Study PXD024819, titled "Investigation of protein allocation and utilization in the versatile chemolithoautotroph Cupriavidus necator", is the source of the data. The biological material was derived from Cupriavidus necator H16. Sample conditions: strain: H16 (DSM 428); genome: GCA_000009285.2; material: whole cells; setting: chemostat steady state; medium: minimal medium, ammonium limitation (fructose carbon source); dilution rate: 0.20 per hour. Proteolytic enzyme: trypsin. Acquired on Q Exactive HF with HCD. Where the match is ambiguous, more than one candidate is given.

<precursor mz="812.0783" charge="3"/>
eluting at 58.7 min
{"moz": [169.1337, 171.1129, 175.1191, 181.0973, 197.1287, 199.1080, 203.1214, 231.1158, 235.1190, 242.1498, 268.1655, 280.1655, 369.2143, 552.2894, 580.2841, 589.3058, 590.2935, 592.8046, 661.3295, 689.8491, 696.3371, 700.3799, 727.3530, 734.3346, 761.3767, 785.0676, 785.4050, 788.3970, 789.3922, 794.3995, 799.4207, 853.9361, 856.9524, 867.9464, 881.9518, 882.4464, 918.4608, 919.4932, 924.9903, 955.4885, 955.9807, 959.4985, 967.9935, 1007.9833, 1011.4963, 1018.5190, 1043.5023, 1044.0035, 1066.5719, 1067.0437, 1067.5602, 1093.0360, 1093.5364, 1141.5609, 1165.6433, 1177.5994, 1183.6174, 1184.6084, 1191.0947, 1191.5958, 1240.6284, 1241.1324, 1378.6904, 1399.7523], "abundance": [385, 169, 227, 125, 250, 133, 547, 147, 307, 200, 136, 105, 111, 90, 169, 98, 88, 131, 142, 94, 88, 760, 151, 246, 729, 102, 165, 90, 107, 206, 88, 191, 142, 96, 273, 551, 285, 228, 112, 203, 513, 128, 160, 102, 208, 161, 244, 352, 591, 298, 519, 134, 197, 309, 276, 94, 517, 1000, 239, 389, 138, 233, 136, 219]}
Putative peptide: LGMPTVAYSDPHVFSMSAALLAR (probable)
Molecular formula: C109H172N28O31S2
Calculated mass: 2433.2185 Da
Explained intensity: 21%
Bonds covered: 9 of 22
Source protein: SIS domain-containing protein (H16_A1177, Q0KCF3)
Species: Cupriavidus necator
Annotated peaks: y1 at 175.1191, y10 at 1066.5719, y11 at 1165.6433, y13 at 1399.7523, y13^2 at 700.3799, y17^2 at 918.4608, y18^2 at 967.9935, y19^2 at 1018.5190, y20^2 at 1067.0437, b2 at 171.1129, internal PTVA at 369.2143